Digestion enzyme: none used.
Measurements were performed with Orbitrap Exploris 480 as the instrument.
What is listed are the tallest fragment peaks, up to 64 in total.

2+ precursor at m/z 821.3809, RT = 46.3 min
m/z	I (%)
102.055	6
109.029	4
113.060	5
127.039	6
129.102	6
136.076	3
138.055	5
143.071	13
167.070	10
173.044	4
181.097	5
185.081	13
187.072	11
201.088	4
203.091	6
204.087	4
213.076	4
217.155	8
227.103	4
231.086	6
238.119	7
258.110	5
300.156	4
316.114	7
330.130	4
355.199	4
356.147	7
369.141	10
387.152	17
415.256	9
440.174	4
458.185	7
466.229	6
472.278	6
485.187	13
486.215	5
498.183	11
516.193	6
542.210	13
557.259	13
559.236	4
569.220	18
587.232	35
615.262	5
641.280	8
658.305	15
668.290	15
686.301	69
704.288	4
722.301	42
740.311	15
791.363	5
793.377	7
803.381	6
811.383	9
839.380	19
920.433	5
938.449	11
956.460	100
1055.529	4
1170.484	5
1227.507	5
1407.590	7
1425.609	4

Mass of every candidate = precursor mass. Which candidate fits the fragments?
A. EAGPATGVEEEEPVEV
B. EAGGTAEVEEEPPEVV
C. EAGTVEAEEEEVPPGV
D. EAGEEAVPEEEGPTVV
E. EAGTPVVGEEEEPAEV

Option D: EAGEEAVPEEEGPTVV.

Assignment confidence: 99%
Peak labels: 102.055 = a1; 187.072 = GE internal; 201.088 = b2; 217.155 = y2; 227.103 = PE internal; 258.110 = b3; 300.156 = EAV internal; 316.114 = GEE internal; 330.130 = EEA internal; 355.199 = GPTV internal; 356.147 = PEE internal; 369.141 = b4-H2O; 387.152 = b4; 415.256 = y4; 472.278 = y5; 485.187 = PEEE internal; 498.183 = b5-H2O; 516.193 = b5; 542.210 = PEEEG internal; 559.236 = a6; 569.220 = b6-H2O; 587.232 = b6; 658.305 = a7; 668.290 = b7-H2O; 686.301 = b7; 938.449 = y9-H2O; 956.460 = y9; 1055.529 = y10; 1170.484 = b11; 1227.507 = b12; 1407.590 = b14-H2O; 1425.609 = b14